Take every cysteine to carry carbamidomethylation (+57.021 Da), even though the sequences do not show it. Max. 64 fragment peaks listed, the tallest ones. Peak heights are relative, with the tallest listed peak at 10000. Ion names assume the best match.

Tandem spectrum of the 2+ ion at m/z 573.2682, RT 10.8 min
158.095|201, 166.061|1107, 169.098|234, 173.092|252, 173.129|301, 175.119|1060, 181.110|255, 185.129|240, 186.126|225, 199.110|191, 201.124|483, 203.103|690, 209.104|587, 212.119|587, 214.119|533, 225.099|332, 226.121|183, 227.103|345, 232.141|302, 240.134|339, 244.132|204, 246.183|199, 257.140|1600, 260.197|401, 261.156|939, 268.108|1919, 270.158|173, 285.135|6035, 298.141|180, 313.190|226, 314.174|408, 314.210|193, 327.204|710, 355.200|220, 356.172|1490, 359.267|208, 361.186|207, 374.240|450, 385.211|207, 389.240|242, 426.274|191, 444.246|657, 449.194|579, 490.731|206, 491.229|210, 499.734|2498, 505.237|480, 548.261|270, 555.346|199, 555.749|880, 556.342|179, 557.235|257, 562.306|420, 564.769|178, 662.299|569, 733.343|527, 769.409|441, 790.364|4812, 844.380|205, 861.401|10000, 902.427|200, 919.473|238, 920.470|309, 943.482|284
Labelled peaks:
733.343  y6+
790.364  y7+ +G
861.401  y8+ +A
499.734  y9++ +H
285.135  b2+ +FH
356.172  b3+ +A
490.731  y9-H2O++
257.140  a2+
181.110  internal HA-CO
209.104  internal HA
226.121  internal AGP
491.229  y9-H2O++ 13C
Shortlist: {"FHAGPPYEDI": "low"}

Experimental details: The analysed material came from Nicotiana benthamiana. Proteins were cut into peptides with trypsin. Precursors were fragmented using HCD; instrument: Q Exactive.